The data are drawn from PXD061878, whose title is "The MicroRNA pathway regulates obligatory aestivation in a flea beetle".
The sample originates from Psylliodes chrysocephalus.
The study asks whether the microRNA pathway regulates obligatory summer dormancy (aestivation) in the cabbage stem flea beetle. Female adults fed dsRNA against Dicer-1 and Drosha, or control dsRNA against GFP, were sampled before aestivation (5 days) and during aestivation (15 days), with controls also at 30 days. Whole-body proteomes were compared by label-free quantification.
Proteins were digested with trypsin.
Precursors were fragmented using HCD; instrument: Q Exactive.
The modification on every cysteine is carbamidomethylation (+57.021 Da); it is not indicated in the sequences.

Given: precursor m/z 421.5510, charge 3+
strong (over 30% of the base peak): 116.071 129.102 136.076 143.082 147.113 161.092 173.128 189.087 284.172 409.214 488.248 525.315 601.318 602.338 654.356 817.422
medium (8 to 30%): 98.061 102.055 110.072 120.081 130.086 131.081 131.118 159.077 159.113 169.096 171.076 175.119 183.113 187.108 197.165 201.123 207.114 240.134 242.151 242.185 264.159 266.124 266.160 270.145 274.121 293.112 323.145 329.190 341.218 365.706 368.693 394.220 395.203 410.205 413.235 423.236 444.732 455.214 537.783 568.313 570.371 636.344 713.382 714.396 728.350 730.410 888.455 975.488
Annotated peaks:
- y1-H2O, 129.102
- Imm-Y, 136.076
- a2, 161.092
- y8^2, 488.248
- b2, 189.087
- y1, 147.113
- y6^2, 409.214
- y2, 284.172
- y6, 817.422
- y4, 525.315
- y5, 654.356
- y8, 975.488
- y7^2, 444.732
- Imm-H, 110.072
- y7, 888.455
- y3-H2O, 394.220
- y9^2, 537.783
- y1-NH3, 130.086
- y2-H2O, 266.160
- b2-H2O, 171.076
- Imm-E, 102.055
- b3-H2O, 270.145
- y5-H2O, 636.344
- y3-NH3, 395.203
Proposed sequence: STVSAYELQHK - 99%
Mods: none; Calculated monoisotopic mass: 1261.6303 Da; Error: +0.7 ppm; Intensity explained: 49%; Cleavages seen: 8 of 10; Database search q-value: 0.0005; From protein: Isopropylmalate dehydrogenase-like domain-containing protein (PSYICH_LOCUS4458, A0A9P0CR28); Protein positions: 22-32; Organism: Psylliodes chrysocephalus; Measured neutral mass: 1261.631 Da; Peptide ends: one end was not made by the enzyme; Residues whose order the peaks leave open: S1-T2, L8-Q9